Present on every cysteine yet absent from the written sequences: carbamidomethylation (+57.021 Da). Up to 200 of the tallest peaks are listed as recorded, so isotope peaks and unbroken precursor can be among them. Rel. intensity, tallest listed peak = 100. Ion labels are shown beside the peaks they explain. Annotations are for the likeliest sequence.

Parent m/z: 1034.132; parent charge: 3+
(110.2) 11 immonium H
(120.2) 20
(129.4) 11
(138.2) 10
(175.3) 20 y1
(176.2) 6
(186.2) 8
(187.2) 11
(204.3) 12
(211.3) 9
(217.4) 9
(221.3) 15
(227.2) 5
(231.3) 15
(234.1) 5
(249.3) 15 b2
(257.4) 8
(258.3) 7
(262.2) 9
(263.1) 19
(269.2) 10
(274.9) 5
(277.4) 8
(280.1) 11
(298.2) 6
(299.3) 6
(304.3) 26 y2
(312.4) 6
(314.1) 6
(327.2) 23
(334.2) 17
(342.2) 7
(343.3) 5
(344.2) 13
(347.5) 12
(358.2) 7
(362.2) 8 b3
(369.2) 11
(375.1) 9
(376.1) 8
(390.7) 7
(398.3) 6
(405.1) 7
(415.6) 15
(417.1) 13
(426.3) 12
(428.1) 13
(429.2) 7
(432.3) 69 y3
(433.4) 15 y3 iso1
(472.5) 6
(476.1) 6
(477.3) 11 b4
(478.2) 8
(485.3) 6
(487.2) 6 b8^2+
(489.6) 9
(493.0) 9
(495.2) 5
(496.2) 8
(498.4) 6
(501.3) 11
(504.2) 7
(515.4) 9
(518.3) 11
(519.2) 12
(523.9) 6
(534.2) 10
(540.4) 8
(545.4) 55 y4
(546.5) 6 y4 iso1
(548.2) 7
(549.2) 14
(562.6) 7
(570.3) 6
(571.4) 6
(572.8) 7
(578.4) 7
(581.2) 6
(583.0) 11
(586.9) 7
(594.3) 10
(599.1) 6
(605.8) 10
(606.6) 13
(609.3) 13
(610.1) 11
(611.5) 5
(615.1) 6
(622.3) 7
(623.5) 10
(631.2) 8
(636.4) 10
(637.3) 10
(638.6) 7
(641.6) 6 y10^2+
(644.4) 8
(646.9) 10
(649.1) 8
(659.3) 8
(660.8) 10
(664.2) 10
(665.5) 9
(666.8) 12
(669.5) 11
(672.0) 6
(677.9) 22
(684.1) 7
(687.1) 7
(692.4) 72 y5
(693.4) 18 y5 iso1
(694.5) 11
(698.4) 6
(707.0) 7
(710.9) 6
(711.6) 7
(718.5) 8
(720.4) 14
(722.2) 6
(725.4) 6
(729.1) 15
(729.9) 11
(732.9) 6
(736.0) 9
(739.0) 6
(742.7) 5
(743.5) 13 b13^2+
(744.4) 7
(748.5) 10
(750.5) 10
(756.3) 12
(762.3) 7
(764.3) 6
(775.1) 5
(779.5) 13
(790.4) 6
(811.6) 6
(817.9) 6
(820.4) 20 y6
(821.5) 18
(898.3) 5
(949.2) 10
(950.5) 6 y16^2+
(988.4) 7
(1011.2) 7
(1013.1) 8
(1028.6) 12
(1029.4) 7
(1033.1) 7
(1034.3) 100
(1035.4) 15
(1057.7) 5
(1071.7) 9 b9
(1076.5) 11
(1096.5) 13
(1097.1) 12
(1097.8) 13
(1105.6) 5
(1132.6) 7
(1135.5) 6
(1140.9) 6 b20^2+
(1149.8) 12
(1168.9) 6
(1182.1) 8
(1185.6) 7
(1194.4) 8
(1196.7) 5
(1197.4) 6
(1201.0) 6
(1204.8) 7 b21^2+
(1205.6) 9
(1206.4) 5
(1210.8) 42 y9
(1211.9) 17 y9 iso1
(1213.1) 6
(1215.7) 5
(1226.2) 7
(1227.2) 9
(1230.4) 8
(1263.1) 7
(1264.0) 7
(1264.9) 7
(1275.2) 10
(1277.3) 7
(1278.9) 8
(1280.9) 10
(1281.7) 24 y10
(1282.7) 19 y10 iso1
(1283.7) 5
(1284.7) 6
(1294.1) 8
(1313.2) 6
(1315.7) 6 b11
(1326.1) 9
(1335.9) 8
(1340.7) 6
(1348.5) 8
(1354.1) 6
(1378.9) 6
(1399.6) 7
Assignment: FTLDCTHPVEDGIM(ox)DAANFEQFLQER with an M+1 precursor
Assignment confidence: likely, 65%
Runners-up: FTLDCTHPVEDGIM(ox)DAAN(deam)FEQFLQER (long shot, 20%)
Either deamidation, or the instrument picked a heavier isotope.

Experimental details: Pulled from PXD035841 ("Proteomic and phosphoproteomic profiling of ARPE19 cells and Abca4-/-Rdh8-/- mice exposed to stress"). Organisms in this study: Homo sapiens and Mus musculus. The peptides result from digestion with trypsin. Peptides were fragmented with HCD and the spectra were recorded on Orbitrap Fusion Lumos. Fragment m/z values are accurate only to about 0.5.